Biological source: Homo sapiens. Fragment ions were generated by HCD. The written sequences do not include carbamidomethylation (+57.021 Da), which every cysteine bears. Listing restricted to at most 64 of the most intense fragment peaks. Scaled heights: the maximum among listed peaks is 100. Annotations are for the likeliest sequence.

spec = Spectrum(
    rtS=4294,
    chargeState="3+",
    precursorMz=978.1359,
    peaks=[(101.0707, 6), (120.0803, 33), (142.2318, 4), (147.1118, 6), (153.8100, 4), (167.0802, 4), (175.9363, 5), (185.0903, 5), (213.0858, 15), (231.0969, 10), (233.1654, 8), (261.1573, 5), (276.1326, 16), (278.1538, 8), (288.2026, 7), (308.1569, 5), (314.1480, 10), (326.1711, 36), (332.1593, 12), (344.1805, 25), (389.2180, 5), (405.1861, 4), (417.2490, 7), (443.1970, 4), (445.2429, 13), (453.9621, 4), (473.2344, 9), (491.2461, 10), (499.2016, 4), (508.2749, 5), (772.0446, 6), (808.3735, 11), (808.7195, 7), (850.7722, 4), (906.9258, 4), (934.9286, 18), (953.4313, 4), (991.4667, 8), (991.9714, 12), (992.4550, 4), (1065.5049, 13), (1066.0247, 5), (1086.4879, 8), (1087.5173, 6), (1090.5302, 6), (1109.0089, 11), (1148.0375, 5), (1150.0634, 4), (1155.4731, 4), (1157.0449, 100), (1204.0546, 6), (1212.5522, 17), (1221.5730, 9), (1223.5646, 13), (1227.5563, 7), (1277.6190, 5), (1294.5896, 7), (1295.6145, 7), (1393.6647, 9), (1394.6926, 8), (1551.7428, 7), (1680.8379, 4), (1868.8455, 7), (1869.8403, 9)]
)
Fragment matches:
y1 +K: 147.1118
y2 +M: 278.1538
y10: 1223.5646
y12 +GI: 1393.6647
y14 +SA: 1551.7428
y17 +GME: 1868.8455
y17++: 934.9286
y18++ +I: 991.4667
y21++ +PSF: 1157.0449
y23++ +FQ: 1294.5896
b2 +ET: 231.0969
b3 +L: 344.1805
b4 +F: 491.2461
b22++: 1227.5563
y21-H2O++: 1148.0375
y22-NH3++: 1212.5522
b2-H2O: 213.0858
b3-H2O: 326.1711
b4-H2O: 473.2344
int(PS-H2O): 167.0802
int(PS): 185.0903
int(LF-CO): 233.1654
int(LF): 261.1573
int(FQ): 276.1326
int(PSF-H2O): 314.1480
int(PSF): 332.1593
int(LFQ): 389.2180
int(PSFI): 445.2429
imm. Q: 101.0707
imm. F: 120.0803
y18++ iso1: 991.9714
y17 iso1: 1869.8403
Match: ETLFQPSFIGMESAGIHETTYNSIMK isolated at M+1, very likely
Mods: none
Chemical formula: C130H199N31O42S2
Monoisotopic mass: 2930.3830 Da
Share of listed intensity explained: 70%